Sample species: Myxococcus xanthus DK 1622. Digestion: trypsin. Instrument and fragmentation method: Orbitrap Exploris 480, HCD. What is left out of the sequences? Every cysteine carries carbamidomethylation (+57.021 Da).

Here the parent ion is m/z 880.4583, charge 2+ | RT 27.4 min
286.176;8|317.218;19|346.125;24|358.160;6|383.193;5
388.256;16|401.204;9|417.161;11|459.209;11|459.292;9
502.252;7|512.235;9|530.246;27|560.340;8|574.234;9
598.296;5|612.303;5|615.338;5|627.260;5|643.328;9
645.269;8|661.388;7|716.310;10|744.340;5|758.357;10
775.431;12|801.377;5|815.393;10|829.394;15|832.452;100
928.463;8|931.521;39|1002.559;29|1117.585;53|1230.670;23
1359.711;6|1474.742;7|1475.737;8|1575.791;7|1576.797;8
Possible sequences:
1. AITDELDAVGNTTAAIGK, probability 0.99
PTMs: none
Calculated mass: 1758.9000 Da
Matched intensity: 87%
Bonds covered: 14 of 17
Source protein: Putative K(+)-stimulated pyrophosphate-energized sodium pump (hppA, Q93NB7)
Location: 36-53
Protein's organism: Myxococcus xanthus
Fragment assignments:
  832.45 y9
  1117.59 y12
  931.52 y10
  1002.56 y11
  530.25 b5
  346.13 internal-TDE
  1230.67 y13
  317.22 y3
  388.26 y4
  829.39 b8
  775.43 y8
  459.21 internal-ITDE
  758.36 b7
  459.29 y5
  401.20 b4
  643.33 b6
  512.24 b5-H2O
  1576.80 y16+i
  1475.74 y15+i
  286.18 b3
  928.46 b9
  560.34 y6
  1575.79 y16
  1474.74 y15
  502.25 a5
  661.39 y7
  1359.71 y14
  358.16 internal-DEL
  383.19 b4-H2O
  615.34 a6